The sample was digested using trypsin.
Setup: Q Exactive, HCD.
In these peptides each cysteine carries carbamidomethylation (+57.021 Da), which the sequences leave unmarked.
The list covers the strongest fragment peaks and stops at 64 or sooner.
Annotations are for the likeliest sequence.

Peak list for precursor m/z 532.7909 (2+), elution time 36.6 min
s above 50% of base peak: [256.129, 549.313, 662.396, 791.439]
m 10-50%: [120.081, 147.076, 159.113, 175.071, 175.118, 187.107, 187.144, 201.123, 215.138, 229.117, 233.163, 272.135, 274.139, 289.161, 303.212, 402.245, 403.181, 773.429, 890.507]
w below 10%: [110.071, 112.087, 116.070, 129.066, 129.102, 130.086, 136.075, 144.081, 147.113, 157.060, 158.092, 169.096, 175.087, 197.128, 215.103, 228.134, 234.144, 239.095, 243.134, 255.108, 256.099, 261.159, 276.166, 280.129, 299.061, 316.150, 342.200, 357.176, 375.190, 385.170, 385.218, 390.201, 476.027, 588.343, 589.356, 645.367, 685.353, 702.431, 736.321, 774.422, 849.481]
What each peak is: {"175.12": "y1", "289.16": "y2", "402.25": "y3", "549.31": "y4", "662.40": "y5", "791.44": "y6", "890.51": "y7", "175.07": "b2", "274.14": "b3", "403.18": "b4", "158.09": "y1-NH3", "272.14": "y2-NH3", "385.22": "y3-NH3", "645.37": "y5-NH3", "773.43": "y6-H2O", "157.06": "b2-H2O", "256.13": "b3-H2O", "385.17": "b4-H2O", "147.08": "a2", "159.11": "int(SV-CO)", "169.10": "int(SV-H2O)", "187.11": "int(SV)", "201.12": "int(VE-CO)", "215.14": "int(EI-CO)", "228.13": "int(IN)", "229.12": "int(VE)", "233.16": "int(IF-CO)", "243.13": "int(EI)", "261.16": "int(IF)", "316.15": "int(SVE)", "342.20": "int(VEI)", "390.20": "int(EIF)", "112.09": "Imm-R-NH3", "120.08": "Imm-F"}
Best match: SSVEIFINR, confident, 99%
Modifications: none; Calculated mass: 1063.5662 Da; Intensity explained: 80%; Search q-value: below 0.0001; Residues the ladder does not order: none